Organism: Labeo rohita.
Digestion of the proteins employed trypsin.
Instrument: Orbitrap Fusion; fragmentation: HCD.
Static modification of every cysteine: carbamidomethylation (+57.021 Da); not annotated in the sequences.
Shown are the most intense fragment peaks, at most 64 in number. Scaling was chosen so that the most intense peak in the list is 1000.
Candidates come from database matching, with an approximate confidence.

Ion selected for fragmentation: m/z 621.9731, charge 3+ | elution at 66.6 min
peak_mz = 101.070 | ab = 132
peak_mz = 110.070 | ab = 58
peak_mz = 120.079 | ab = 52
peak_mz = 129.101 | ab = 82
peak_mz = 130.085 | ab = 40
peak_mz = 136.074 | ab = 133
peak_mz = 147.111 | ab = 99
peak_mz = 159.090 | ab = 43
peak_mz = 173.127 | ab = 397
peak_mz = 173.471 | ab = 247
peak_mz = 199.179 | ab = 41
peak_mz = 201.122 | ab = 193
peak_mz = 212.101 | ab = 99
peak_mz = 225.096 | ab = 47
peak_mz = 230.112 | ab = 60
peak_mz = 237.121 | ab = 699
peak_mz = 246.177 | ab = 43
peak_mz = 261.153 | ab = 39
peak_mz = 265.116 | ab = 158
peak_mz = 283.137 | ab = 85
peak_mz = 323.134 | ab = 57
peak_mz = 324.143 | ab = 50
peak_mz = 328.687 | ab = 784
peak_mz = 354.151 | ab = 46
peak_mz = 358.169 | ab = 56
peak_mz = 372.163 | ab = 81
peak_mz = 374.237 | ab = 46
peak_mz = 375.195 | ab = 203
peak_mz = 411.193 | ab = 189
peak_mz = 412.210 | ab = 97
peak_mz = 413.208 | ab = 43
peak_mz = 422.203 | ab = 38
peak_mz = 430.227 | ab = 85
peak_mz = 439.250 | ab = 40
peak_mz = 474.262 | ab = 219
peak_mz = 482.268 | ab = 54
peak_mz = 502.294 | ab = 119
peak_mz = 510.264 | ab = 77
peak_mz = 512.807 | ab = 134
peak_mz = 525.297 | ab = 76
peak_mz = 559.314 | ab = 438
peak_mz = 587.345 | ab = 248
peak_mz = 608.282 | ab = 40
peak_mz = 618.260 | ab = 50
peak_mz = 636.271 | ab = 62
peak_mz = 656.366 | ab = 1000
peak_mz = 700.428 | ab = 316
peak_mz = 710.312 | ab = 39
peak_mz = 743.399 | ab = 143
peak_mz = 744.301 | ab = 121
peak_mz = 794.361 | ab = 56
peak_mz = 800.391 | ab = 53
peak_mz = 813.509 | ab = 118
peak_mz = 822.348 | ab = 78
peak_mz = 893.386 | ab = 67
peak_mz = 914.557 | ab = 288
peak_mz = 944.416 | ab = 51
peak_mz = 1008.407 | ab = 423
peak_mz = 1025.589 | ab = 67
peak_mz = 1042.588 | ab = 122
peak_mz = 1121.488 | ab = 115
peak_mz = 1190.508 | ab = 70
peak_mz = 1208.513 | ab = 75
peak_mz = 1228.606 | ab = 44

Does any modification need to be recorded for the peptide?
No.

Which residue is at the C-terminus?
Lysine [K].

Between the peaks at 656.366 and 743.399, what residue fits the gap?
Spacing 87.033 -> serine (S), residue mass 87.032.

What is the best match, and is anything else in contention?
1. TYFSHWADLSPGGAQVK 99%

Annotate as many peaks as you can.
101.070	imm(Q)
110.070	imm(H)
120.079	imm(F)
129.101	y1-H2O
130.085	y1-NH3
136.074	imm(Y)
147.111	y1
159.090	imm(W)
173.127	int. LS-CO
201.122	int. LS
212.101	int. PGG
225.096	int. SH
237.121	a2
246.177	y2
265.116	b2
283.137	int. PGGA
324.143	int. HW
328.687	y7²⁺
354.151	int. FSH-H2O
372.163	int. FSH
374.237	y3
411.193	int. PGGAQ
502.294	y5
510.264	int. PGGAQV
559.314	y6
618.260	b5-H2O
636.271	b5
656.366	y7
710.312	b13²⁺
743.399	y8
800.391	y15²⁺
822.348	b6
893.386	b7
1008.407	b8
1121.488	b9
1190.508	b10-H2O

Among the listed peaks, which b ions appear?
b2, b5, b6, b7, b8, b9 and b13.

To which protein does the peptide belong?
Hemoglobin subunit alpha (ROHU_017595, A0A498MPP4), residues 42 to 58.

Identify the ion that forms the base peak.
The annotation at m/z 656.366 is y7, which stands for the last 7 residues (PGGAQVK), charge 1+.